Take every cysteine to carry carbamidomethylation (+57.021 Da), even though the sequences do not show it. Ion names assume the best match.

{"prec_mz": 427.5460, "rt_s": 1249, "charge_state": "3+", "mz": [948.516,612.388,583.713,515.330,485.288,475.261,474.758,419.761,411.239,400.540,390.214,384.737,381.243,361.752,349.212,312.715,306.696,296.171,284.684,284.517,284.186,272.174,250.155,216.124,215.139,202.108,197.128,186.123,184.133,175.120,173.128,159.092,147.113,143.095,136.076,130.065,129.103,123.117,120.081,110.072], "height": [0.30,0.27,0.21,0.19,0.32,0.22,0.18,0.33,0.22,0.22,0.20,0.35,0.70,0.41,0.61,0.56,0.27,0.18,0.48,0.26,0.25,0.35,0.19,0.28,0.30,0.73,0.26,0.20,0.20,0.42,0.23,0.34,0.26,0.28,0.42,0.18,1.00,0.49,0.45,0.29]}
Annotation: 147.113 y(1) +K, 390.214 y(3) +GW, 948.516 y(7), 474.758 y(7)(2+), 129.103 y(1)-H2O, 120.081 imm F, 159.092 imm W, 475.261 y(7)(2+) iso1
Peptide: ANM[Oxidation]PWFKGWK (0.25)
Precursor neutral mass: 1279.616 Da

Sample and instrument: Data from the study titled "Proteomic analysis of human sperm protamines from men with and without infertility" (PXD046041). Taxonomy: Homo sapiens. Conditions of this sample: material: sperm; extract: acid-extracted protamines, gel bands of protamine 1 and 2. Cleavage enzyme: trypsin. Spectra from Orbitrap Fusion Lumos.